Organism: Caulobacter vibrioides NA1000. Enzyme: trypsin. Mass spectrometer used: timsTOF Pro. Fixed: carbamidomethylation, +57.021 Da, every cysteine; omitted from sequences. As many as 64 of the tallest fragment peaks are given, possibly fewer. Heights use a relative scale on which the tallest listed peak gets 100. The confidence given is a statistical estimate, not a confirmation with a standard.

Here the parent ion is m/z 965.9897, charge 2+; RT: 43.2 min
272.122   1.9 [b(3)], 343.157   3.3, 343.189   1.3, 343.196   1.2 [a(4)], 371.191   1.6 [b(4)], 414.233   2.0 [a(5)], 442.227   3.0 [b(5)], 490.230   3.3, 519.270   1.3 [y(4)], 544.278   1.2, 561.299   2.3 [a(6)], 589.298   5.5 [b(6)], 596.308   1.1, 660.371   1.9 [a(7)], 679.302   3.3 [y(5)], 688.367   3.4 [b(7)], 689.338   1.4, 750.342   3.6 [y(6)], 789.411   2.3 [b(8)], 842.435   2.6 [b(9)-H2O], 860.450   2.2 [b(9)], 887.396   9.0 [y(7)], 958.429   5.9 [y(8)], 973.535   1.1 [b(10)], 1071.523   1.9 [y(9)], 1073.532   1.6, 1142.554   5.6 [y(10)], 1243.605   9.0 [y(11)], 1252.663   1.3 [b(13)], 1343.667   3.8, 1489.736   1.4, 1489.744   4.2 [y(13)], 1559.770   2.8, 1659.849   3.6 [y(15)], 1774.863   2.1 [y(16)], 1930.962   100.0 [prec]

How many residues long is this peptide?
Residues: 18.

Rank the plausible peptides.
GVDVAFVTALAHACALCR (0.99)

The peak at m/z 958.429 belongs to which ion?
m/z 958.429, ion y(8), the last 8 residues (AHACALCR), charge 1+.

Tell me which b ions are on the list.
b3, b4, b5, b6, b7, b8, b9, b10 and b13.